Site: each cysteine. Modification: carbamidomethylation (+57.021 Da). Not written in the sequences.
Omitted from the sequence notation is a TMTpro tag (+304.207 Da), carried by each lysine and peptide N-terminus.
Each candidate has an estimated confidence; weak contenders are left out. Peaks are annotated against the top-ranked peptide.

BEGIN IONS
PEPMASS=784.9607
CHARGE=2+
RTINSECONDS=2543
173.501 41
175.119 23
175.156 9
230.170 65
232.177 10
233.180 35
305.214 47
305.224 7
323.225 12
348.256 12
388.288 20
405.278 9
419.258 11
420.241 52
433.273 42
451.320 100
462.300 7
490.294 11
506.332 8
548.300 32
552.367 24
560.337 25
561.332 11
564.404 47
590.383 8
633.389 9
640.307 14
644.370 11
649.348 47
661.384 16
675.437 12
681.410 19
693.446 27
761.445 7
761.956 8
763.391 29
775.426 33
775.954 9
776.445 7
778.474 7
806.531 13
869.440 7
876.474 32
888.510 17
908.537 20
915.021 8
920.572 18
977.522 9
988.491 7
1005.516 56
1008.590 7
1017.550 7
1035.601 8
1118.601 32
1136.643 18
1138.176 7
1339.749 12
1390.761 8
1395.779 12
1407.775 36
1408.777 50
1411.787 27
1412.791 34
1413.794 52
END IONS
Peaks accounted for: 305.214 (intact tag), 405.278 (a(1)), 433.273 (b(1)), 451.320 (y(1)), 564.404 (y(2)), 649.348 (b(3)), 675.437 (y(3)-H2O), 693.446 (y(3)), 763.391 (b(4)), 775.954 (prec-H2O(2+)), 776.445 (prec-NH3(2+)), 806.531 (y(4)), 876.474 (b(5)), 920.572 (y(5)), 977.522 (a(6)), 988.491 (b(6)-NH3), 1005.516 (b(6)), 1035.601 (y(6)), 1118.601 (b(7)), 1136.643 (y(7))
Peptide: QTDNLELK
Probability: 0.99
Formula: C56[13C]14H119N13[15N]4O22
Explained intensity: 40%
Backbone bonds with an ion: 7 of 7
Measured neutral mass: 1567.907 Da
Residues the ladder does not order: none

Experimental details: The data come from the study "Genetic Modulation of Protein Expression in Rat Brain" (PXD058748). Material from Rattus norvegicus was analysed. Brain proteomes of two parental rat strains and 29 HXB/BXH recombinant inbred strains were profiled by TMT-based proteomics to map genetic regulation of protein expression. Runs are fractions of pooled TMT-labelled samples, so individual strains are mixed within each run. The protease here was trypsin. Acquisition: HCD on Orbitrap Fusion.